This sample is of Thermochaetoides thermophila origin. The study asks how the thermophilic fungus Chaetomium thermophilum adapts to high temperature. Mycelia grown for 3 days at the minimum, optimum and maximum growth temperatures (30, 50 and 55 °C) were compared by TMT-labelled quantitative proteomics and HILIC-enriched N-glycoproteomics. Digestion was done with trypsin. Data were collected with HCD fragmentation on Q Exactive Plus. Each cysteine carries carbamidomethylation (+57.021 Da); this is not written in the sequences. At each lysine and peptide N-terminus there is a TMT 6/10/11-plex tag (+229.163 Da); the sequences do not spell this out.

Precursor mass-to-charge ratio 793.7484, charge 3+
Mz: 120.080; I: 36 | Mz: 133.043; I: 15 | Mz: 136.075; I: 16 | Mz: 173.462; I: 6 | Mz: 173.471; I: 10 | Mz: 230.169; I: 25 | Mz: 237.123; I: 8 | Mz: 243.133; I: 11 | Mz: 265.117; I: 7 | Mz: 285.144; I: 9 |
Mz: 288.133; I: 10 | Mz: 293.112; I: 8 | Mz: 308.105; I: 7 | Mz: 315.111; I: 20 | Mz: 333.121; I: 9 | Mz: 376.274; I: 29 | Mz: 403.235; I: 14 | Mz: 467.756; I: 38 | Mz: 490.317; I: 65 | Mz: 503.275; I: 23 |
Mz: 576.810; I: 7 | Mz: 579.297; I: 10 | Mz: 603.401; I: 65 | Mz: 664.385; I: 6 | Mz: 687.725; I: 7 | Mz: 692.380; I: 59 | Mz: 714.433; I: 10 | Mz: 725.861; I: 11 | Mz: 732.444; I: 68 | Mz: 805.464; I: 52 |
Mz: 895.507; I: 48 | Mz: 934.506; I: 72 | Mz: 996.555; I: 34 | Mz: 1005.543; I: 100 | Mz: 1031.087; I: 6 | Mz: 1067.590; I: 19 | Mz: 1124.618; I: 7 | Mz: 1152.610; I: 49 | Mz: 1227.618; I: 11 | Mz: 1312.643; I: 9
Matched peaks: y1 +K 376.274, y2 +N 490.317, y3 +L 603.401, y4 +E 732.444, y5 +Y 895.507, y6 +T 996.555, y7 +A 1067.590, y8 +C 1227.618, b3 +FDS 579.297, b4 +I 692.380, b5 +L 805.464, b6 +E 934.506, b7 +A 1005.543, b8 +F 1152.610, b9 +C 1312.643, y4-H2O 714.433, a4 664.385, a8 1124.618, TY-CO internal 237.123, LE internal 243.133, TY internal 265.117, YE internal 293.112, FC internal 308.105, CAT-H2O internal 315.111, CAT internal 333.121, Imm-F 120.080, Imm-C(cam) 133.043, Imm-Y 136.075, tag ion 230.169
Assignment: FDSILEAFCATYELNK (99%)
Modifications: only the fixed ones
Chemical formula: C103[13C]8H169N21[15N]2O32S
Mass error: -0.0 ppm
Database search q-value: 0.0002
Protein: HECT-type E3 ubiquitin transferase (CTHT_0005350, G0RY44)
Protein positions: 63-78
Precursor neutral mass: 2378.223 Da